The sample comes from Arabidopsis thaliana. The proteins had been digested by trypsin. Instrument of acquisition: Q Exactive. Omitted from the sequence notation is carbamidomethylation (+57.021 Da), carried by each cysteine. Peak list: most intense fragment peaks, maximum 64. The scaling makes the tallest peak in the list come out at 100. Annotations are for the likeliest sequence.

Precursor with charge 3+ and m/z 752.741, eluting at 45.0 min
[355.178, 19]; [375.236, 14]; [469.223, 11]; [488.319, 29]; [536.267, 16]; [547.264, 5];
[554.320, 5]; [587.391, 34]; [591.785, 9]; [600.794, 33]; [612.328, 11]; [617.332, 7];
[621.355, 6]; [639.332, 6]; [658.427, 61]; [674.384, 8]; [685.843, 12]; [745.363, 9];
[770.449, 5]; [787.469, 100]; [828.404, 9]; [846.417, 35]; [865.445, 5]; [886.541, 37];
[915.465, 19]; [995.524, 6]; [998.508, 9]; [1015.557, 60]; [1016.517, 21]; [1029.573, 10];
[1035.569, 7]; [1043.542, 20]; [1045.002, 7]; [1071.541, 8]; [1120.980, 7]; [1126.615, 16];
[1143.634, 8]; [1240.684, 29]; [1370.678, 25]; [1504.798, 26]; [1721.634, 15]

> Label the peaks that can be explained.
375.236 is y3, 469.223 is PAYH internal, 488.319 is y4, 587.391 is y5, 612.328 is y11-NH3^2, 639.332 is b6, 658.427 is y6, 685.843 is b12^2, 745.363 is PAYHLY internal, 770.449 is y7-NH3, 787.469 is y7, 886.541 is y8, 915.465 is b8, 998.508 is b9-H2O, 1016.517 is b9, 1043.542 is y18^2, 1126.615 is y10-NH3, 1143.634 is y10, 1240.684 is y11, 1370.678 is b12, 1504.798 is y13

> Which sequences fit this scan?
  VAPAYHLYTPQEVEAVISRL, probability 0.99